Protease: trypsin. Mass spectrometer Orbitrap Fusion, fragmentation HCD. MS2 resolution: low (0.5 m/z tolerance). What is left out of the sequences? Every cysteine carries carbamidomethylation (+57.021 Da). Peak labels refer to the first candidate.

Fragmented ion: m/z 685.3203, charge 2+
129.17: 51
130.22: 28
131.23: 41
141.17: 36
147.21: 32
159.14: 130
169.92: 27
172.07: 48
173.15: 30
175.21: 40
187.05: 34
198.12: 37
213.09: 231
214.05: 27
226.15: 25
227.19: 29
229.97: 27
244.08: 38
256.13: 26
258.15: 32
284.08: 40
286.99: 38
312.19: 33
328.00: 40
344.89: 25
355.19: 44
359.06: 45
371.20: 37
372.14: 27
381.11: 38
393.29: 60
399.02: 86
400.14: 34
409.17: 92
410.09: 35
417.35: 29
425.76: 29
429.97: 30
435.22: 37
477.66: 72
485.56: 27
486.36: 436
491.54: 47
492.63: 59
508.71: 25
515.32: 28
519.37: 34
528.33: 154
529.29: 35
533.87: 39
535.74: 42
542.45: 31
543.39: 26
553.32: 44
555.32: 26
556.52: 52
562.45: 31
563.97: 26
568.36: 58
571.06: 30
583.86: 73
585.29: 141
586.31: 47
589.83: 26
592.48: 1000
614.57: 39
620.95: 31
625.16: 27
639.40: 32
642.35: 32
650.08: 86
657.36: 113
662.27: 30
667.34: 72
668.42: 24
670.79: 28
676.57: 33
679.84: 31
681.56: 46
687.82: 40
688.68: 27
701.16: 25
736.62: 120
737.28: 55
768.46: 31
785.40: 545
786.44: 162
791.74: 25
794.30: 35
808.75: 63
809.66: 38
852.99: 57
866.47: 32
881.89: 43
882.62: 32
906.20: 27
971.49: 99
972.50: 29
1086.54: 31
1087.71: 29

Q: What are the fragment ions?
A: 147.21 y1, 528.33 y4, 785.40 y6, 971.49 y7, 486.36 y7^2, 1086.54 y8, 592.48 y9^2, 650.08 y10^2, 187.05 b2, 284.08 b3, 399.02 b4, 585.29 b5, 381.11 b4-H2O, 256.13 a3, 371.20 a4, 159.14 W immonium, 529.29 y4+i, 586.31 b5+i, 786.44 y6+i, 972.50 y7+i

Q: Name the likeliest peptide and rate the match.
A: ADPDWPCPQRK (prob. 0.99)

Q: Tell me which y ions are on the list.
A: y1, y4, y6, y7, y8, y9 and y10.

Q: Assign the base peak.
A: The ion y9^2 accounts for m/z 592.48: the last 9 residues (PDWPCPQRK), charge 2+.